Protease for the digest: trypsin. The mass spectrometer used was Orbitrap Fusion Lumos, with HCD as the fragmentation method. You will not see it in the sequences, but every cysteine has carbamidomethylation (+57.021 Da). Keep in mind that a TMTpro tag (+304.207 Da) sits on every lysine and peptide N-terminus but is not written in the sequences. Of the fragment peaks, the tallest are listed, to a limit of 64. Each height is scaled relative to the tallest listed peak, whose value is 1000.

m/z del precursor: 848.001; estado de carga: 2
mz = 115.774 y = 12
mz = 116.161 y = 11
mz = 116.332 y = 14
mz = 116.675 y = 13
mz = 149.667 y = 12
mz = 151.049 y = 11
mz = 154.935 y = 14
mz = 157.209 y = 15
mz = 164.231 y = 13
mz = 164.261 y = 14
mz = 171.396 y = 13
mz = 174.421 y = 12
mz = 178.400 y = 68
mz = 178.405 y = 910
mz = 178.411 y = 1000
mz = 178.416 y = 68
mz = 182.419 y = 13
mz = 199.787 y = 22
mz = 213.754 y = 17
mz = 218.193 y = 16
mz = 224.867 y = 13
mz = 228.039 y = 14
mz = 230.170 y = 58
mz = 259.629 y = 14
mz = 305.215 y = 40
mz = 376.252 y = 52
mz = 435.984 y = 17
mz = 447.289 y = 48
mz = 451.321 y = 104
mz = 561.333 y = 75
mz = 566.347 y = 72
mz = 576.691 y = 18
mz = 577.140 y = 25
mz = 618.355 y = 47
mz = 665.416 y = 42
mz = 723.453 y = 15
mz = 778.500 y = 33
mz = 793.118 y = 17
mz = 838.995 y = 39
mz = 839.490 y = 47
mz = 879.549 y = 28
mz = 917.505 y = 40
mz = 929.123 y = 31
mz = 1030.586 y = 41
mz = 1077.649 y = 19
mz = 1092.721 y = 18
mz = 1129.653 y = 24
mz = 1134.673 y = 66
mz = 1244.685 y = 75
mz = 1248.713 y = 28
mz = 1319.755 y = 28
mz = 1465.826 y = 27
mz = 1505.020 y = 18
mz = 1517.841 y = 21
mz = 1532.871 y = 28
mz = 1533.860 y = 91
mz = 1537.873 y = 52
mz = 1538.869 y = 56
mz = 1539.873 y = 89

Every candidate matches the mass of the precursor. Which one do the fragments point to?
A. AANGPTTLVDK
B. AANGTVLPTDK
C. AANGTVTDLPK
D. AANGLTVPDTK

Chosen: A (AANGPTTLVDK). Matching b and y ions: 17 for A, 12 for B, 10 for C and 10 for D.

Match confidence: 99%
Assignments: 305.215: whole tag, 376.252: b1, 447.289: b2, 451.321: y1, 561.333: b3, 566.347: y2, 618.355: b4, 665.416: y3, 778.500: y4, 838.995: prec-H2O^2, 839.490: prec-NH3^2, 879.549: y5, 917.505: b7, 1030.586: b8, 1077.649: y7, 1129.653: b9, 1134.673: y8, 1244.685: b10, 1248.713: y9, 1319.755: y10